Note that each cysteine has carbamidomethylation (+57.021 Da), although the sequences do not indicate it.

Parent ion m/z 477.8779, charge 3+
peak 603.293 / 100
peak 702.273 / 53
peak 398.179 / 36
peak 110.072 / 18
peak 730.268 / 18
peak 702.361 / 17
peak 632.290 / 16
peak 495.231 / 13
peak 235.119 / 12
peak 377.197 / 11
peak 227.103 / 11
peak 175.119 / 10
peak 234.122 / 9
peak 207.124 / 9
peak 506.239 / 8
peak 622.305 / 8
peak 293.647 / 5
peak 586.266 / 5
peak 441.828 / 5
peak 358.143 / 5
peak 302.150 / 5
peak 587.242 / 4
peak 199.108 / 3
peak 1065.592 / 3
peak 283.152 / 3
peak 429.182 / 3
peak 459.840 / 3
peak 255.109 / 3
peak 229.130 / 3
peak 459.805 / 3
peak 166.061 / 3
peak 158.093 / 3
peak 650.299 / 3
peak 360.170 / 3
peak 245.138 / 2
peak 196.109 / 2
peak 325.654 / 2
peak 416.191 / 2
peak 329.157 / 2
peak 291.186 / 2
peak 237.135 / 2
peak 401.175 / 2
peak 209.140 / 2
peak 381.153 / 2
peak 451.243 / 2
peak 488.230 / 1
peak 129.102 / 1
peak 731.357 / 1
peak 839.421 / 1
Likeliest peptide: DRGS[+79.9663]PHVPEMAR - near certain, 99%
PTMs: phosphorylation on S4; Calculated monoisotopic mass: 1430.6126 Da; Precursor mass error: -0.5 ppm; Explained intensity: 85%; Backbone bonds with an ion: 7 of 11; Protein match: Histone deacetylase complex subunit SAP130 C-terminal domain-containing protein (A0A913XCG3)
Peak labels: y5 (603.29), a6 (702.27), b4-H3PO4 (398.18), immonium H (110.07), b6 (730.27), y6 (702.36), b6-H3PO4 (632.29), b5-H3PO4 (495.23), int(PH) (235.12), y3 (377.20), int(PE) (227.10), y1 (175.12), int(PH-CO) (207.12), y4 (506.24), y5-NH3 (586.27), int(PEM) (358.14), y5^2+ (302.15), int(PE-CO) (199.11), int(PEMA) (429.18), b2-NH3 (255.11), y2-NH3 (229.13), y1-NH3 (158.09), y3-NH3 (360.17), b3 (329.16), int(HV) (237.14), int(HV-CO) (209.14), y4-H2O (488.23), b7-H3PO4 (731.36), y7 (839.42)

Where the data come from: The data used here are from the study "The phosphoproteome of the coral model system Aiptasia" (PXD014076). Source species: Exaiptasia diaphana. Experimental condition: material: whole anemones; extract: TiO2 phosphopeptide enrichment after high pH fractionation. Cleavage enzyme: trypsin. Fragments with a clear isotope pattern were recalculated as singly charged ions.